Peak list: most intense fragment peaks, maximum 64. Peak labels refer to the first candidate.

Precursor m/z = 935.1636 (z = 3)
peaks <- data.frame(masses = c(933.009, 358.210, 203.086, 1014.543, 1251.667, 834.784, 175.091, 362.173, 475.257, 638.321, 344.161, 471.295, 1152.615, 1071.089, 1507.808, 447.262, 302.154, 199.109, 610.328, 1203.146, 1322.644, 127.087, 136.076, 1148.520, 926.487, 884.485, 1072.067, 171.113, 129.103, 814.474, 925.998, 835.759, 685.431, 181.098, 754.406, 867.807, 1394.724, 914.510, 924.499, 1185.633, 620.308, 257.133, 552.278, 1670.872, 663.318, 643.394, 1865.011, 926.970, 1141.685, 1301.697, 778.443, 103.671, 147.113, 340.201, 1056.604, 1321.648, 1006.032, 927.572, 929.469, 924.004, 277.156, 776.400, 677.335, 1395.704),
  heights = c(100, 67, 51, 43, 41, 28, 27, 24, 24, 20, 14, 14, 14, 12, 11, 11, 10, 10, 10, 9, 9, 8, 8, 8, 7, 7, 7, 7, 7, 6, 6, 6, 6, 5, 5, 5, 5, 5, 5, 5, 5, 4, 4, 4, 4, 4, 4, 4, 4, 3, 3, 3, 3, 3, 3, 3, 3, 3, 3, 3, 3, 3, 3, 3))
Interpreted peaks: 129.103 y1-H2O, 136.076 imm. Y, 147.113 y1, 171.113 internal PT-CO, 175.091 a2, 181.098 internal PT-H2O, 199.109 internal PT, 203.086 b2, 277.156 internal YI, 302.154 b3, 340.201 y4-H2O, 344.161 internal PTY-H2O, 358.210 y4, 362.173 internal PTY, 471.295 y5, 475.257 internal PTYI, 552.278 internal PPDNK, 638.321 internal PTYIY, 663.318 b6, 685.431 y7, 776.400 b7, 778.443 y14++, 814.474 y8, 834.784 y22+++, 867.807 y23+++, 884.485 y16++, 924.004 y17-H2O++, 924.499 y17-NH3++, 933.009 y17++, 1006.032 y18-NH3++, 1014.543 y18++, 1056.604 y10, 1071.089 y19++, 1152.615 y20++, 1185.633 y11, 1203.146 y21++, 1251.667 y22++, 1865.011 y17
Candidate sequences:
  AMVPTYIYPPDNKKEEIETILPGGK: 0.99
Modifications: none
Formula: C128H203N29O39S
Share of listed intensity explained: 81%
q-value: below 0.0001
Source protein: Flavoprotein related protein (MMP1167, Q6LY26)
Position in protein: 117-141
Protein's organism: Methanococcus maripaludis
Observed mass: 2802.469 Da
Stretches of unproven order: A1-M2, P10-D11, N12-K14, E16-I17, T19-I20, P22-G24

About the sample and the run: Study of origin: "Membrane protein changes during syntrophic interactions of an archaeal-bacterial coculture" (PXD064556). The study covers Nitratidesulfovibrio vulgaris str. Hildenborough and Methanococcus maripaludis S2. Recorded for this sample: material: whole cells; medium: CCMA medium, anaerobic, 37 °C; time: stationary phase. Digestion protease: trypsin. Fragmentation was carried out by HCD, with Orbitrap Exploris 480 as the instrument.